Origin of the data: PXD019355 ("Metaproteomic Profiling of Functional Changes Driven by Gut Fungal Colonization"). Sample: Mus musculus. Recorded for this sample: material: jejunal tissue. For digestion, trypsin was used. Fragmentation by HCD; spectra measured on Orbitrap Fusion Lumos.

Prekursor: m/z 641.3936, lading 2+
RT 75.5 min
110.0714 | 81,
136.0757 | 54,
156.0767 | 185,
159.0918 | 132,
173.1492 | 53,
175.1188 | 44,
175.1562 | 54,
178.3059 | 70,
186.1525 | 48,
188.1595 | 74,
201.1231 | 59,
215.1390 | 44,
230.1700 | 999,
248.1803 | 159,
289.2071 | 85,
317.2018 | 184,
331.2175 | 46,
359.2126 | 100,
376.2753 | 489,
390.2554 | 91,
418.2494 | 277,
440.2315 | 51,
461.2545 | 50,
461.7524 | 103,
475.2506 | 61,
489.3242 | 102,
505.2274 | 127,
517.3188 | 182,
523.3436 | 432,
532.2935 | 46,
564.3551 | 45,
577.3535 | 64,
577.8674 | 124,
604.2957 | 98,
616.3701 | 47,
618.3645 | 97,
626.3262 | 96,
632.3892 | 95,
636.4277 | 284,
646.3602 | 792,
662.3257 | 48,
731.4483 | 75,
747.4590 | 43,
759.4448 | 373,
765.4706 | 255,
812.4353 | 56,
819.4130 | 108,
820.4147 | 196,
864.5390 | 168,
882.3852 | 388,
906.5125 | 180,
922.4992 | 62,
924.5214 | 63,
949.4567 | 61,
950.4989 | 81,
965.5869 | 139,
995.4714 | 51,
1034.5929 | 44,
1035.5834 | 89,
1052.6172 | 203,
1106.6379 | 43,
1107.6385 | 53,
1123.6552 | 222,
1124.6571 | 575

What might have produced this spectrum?
(tmt)-STVEIFK(tmt)
ID confidence: 99%

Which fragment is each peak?
201.12 internal TV
230.17 intact tag
289.21 a1
317.20 b1
376.28 y1
390.26 a2
418.25 b2
489.32 a3
517.32 b3
523.34 y2
618.36 a4
632.39 prec-H2O++
636.43 y3
646.36 b4
731.45 a5
747.46 y4-H2O
759.44 b5
765.47 y4
864.54 y5
906.51 b6
965.59 y6

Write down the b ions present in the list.
b1, b2, b3, b4, b5 and b6.

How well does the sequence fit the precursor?
Referenced to the computed m/z of 641.3946, the error is -1.5 ppm.

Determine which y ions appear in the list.
y1, y2, y3, y4, y5 and y6.

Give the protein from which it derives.
Serum paraoxonase/arylesterase 2 (Pon2, Q62086), residues 138 to 144; number of other genes with the same peptide: 1.